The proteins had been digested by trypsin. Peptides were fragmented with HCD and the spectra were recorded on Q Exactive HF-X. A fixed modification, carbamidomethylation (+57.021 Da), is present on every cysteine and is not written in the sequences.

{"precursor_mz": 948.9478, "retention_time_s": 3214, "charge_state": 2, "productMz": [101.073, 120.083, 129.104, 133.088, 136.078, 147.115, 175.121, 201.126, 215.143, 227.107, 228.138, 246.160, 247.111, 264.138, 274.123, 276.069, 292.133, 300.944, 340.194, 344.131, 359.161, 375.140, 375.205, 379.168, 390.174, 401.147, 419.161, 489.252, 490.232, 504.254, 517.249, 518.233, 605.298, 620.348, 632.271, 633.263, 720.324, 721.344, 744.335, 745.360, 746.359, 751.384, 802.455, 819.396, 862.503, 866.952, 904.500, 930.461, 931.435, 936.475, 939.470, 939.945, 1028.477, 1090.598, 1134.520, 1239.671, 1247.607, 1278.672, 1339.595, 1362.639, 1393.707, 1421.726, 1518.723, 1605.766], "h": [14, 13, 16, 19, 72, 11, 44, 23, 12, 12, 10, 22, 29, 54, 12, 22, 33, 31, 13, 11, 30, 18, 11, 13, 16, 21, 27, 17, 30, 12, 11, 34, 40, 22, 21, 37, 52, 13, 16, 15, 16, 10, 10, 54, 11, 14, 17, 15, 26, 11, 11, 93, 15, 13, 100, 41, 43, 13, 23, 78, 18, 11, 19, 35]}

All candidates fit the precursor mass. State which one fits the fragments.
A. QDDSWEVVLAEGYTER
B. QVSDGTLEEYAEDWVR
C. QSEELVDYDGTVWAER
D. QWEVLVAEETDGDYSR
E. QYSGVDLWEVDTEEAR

Candidate E.

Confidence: 0.99
Peak labels:
| m/z | ion |
|---|---|
| 1134.520 | y9+ |
| 939.945 | precursor-H2O++ |
| 1362.639 | y11+ |
| 136.078 | imm(Y) |
| 264.138 | a2+ |
| 819.396 | y7+ |
| 720.324 | y6+ |
| 175.121 | y1+ |
| 1247.607 | y10+ |
| 605.298 | y5+ |
| 633.263 | b6-NH3+ |
| 1605.766 | y14+ |
| 518.233 | b5-NH3+ |
| 292.133 | b2+ |
| 359.161 | SGVD internal |
| 419.161 | b4-NH3+ |
| 931.435 | b8-H2O+ |
| 246.160 | y2+ |
| 632.271 | b6-H2O+ |
| 1518.723 | y13+ |
| 745.360 | b7-H2O+ |
| 101.073 | a1+ |
| 379.168 | b3+ |
| 504.254 | y4+ |
| 274.123 | b2-H2O+ |
| 517.249 | b5-H2O+ |
| 375.205 | y3+ |